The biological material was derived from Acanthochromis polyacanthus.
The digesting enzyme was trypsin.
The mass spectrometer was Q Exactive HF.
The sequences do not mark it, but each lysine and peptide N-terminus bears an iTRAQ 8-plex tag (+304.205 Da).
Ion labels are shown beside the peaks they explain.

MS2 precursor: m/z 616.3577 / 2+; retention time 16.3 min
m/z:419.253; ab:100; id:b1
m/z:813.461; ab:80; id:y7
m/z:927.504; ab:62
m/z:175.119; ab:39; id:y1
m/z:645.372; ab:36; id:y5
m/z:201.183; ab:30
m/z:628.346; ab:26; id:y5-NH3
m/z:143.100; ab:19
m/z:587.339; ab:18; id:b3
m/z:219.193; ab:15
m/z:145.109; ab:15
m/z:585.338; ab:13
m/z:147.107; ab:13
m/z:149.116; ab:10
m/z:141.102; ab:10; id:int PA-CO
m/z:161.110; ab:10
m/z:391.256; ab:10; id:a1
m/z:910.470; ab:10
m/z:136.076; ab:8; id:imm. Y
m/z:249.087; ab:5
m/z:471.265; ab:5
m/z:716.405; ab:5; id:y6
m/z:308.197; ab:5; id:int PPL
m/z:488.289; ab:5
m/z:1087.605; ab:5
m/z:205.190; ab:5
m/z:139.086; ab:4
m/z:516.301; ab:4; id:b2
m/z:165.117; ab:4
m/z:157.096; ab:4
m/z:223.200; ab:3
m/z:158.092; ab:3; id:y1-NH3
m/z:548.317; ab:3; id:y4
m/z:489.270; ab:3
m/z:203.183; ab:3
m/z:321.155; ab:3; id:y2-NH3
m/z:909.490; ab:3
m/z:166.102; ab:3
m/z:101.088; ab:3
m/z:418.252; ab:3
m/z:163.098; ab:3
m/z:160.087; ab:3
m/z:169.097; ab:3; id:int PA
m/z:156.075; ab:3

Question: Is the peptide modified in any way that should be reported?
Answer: None to report.

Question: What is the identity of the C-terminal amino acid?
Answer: That is arginine (R).

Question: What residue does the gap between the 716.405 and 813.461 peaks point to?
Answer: The gap comes to 97.056. The residue that fits is proline (P), residue mass 97.053.

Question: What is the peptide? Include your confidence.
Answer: NPAPPLYR 99%

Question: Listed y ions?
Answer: y1, y4, y5, y6 and y7.

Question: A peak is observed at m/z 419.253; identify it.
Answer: Ion b1 is the peak at m/z 419.253: the first residue (N), charge 1+.

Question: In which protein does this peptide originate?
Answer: 60S ribosomal protein L18a (A0A3Q1E980), residues 22 to 29.

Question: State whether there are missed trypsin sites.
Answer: None.